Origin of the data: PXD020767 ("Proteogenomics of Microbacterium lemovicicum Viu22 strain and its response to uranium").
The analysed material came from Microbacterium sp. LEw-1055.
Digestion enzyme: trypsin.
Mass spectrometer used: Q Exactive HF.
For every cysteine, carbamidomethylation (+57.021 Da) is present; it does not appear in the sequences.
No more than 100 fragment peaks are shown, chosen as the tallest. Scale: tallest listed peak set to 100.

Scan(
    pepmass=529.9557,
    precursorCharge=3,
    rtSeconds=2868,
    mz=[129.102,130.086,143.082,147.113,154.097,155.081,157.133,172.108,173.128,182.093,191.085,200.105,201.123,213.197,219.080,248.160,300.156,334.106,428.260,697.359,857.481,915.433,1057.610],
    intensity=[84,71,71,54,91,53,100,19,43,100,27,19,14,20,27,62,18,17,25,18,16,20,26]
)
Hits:
* QAISMSINRPEITK 0.90
PTMs: none
Molecular formula: C67H118N20O22S
Precursor error: +0.2 ppm
Bond coverage: 5 of 13
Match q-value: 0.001
Explained peaks:
ion	m/z
y1	147.113
y2	248.160
y7	857.481
y9	1057.610
b2	200.105
y1-18	129.102
y1-17	130.086
b2-18	182.093
a2	172.108